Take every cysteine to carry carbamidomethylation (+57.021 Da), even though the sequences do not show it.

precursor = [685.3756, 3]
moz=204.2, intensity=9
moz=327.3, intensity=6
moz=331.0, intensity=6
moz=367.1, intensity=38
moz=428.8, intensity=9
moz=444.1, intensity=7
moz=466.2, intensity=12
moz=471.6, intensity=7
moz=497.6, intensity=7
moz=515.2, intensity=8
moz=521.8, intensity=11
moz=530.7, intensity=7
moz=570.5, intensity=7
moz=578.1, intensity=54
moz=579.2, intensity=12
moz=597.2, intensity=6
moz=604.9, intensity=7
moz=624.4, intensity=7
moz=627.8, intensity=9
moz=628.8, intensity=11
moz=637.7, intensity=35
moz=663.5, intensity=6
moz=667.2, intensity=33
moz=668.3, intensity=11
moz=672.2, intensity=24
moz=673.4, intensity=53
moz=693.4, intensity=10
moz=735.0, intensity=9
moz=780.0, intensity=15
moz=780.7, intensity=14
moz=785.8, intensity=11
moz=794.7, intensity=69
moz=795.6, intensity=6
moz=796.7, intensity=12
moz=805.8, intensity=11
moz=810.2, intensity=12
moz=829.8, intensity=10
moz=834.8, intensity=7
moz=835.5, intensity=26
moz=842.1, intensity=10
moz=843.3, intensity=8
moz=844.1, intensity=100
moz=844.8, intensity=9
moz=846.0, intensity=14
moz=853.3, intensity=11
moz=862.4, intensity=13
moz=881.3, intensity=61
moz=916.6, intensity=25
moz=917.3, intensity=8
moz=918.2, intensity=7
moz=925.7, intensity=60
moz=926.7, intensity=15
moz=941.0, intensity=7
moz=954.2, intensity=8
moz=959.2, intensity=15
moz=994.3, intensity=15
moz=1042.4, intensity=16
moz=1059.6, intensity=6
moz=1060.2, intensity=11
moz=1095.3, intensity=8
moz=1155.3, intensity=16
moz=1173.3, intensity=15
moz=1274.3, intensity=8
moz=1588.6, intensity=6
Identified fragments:
367.1  y3+
466.2  y4+
693.4  y6+
780.0  y7+
881.3  y8+
994.3  y9+
497.6  y9++
1095.3  y10+
604.9  y11++
805.8  y15++
862.4  y16++
331.0  b3+
444.1  b4+
846.0  b8+
959.2  b9+
1060.2  b10+
530.7  b10++
1173.3  b11+
1274.3  b12+
637.7  b12++
1588.6  b15+
794.7  b15++
844.1  b16++
925.7  b17++
954.2  b18++
796.7  y15-H2O++
853.3  y16-H2O++
1042.4  b10-H2O+
521.8  b10-H2O++
1155.3  b11-H2O+
578.1  b11-H2O++
628.8  b12-H2O++
672.2  b13-H2O++
785.8  b15-H2O++
835.5  b16-H2O++
Top hit: NSEITTSILTITSNIVYGK (confidence 99%)
Mods: none
Monoisotopic mass: 2053.0943 Da
Mass error: +5.2 ppm
Cleavages seen: 12 of 18
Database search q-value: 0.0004
From protein: Formate acetyltransferase (C8U37_10680, A0A2T5IM95)
Measured neutral mass: 2053.105 Da

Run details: Sample organism: Trichococcus patagoniensis. Conditions of this sample: strain: DSM 18806T; material: cells; treatment: growth at 30 °C; extract: French press lysate, in-gel tryptic digest; fraction: gel slice c. The digesting enzyme was trypsin. Instrument and fragmentation method: LTQ Orbitrap, CID. Low-resolution MS/MS; allow 0.5 m/z on fragment masses.